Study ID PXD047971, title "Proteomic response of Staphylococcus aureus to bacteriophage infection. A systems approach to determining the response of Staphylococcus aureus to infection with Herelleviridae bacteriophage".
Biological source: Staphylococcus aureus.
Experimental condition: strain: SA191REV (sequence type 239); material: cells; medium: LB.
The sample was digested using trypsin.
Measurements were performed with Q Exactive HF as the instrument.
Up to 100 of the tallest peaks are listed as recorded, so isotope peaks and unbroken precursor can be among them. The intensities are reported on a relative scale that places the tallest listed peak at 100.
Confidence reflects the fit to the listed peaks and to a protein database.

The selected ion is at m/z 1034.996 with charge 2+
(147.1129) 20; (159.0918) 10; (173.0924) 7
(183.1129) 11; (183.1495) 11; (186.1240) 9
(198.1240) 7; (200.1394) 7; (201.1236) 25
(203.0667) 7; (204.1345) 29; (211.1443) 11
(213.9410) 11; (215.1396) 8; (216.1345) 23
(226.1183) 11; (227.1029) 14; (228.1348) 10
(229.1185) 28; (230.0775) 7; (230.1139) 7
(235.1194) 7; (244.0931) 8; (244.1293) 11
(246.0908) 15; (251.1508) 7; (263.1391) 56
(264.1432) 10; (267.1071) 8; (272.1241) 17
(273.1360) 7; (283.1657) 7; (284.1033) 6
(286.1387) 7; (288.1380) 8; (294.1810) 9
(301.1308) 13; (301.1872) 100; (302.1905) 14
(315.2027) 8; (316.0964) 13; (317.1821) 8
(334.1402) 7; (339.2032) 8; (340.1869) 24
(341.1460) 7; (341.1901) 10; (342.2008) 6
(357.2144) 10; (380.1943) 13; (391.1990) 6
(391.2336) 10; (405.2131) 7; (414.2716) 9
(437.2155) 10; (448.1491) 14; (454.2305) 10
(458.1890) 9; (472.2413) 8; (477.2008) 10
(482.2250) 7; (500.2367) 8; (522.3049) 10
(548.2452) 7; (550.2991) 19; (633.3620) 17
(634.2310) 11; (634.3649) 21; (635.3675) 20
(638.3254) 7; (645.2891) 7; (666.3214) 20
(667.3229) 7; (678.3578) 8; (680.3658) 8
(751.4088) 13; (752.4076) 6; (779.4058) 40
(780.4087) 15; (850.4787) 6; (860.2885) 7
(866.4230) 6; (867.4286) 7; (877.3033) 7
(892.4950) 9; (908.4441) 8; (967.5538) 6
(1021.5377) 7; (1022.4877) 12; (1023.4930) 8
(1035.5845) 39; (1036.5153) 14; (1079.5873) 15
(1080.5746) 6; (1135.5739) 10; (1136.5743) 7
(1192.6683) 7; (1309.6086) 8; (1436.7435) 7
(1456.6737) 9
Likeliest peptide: DSMNWNEITQGIEHIPGK
Match confidence: confident
Chemical formula: C89H137N25O30S
Intensity explained: 24%
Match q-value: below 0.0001
Neutral mass: 2067.977 Da
Order not shown by the fragments: D1-S2, M3-N4, N6-E7, T9-Q10, G11-H14
What each peak is: 147.1129 y1, 159.0918 imm(W), 186.1240 y2-H2O, 203.0667 b2, 204.1345 y2, 301.1872 y3, 302.1905 y3 isotope, 316.0964 b3-H2O, 380.1943 internal IEH, 414.2716 y4, 437.2155 internal GIEH, 448.1491 b4, 472.2413 internal EITQ, 634.2310 b5, 850.4787 y8, 860.2885 b7-NH3, 1079.5873 y10, 1192.6683 y11